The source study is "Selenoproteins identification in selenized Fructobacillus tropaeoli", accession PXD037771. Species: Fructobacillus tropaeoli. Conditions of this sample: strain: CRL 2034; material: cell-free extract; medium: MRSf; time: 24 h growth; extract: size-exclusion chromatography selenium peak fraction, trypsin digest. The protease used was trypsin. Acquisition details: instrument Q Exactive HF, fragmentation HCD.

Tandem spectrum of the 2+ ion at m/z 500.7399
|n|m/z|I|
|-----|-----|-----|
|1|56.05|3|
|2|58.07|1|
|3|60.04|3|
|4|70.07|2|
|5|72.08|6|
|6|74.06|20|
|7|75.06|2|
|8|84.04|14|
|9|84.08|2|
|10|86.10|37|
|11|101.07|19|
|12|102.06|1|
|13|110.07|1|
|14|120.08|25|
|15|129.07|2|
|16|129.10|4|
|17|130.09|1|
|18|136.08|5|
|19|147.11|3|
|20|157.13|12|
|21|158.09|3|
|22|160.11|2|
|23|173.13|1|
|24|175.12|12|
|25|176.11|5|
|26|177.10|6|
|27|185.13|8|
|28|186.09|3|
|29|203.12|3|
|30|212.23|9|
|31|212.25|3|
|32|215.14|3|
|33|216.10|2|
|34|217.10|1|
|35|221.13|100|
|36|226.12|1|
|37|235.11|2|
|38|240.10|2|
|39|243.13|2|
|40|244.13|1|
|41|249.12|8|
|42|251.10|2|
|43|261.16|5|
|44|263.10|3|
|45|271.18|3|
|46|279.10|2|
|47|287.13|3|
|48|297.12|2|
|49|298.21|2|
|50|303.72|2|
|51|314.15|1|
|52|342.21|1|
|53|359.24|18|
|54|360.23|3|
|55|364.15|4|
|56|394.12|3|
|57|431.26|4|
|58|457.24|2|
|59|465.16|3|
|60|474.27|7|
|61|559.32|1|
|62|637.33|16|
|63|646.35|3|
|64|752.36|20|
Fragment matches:
y1 +R: 175.12
y3 +AI: 359.24
y4 +D: 474.27
y5 +Y: 637.33
y6 +D: 752.36
b2 +TF: 249.12
b3 +D: 364.15
y1-NH3: 158.09
y2-NH3: 271.18
y3-NH3: 342.21
y4-NH3: 457.24
a1: 74.06
a2: 221.13
internal FD-CO: 235.11
internal DY-CO: 251.10
internal FD: 263.10
internal DY: 279.10
internal DYD: 394.12
internal DYDA: 465.16
immonium L/I: 86.10
immonium F: 120.08
immonium Y: 136.08
Call: TFDYDAIR
Confidence: 0.99
Close rivals: none found
Chemical formula: C45H65N11O15
Calculated monoisotopic mass: 999.4662 Da
Intensity explained: 65%
Protein: GMP reductase (guaC, A0A3F3H096)
Organism: Fructobacillus tropaeoli
Likely co-fragmented peptide: ALLEQGQLSQAVNK (3+), giving y1 147.11, b2 185.13, y2 261.16, b3 298.21, y4 431.26, y5 559.32, y6 646.35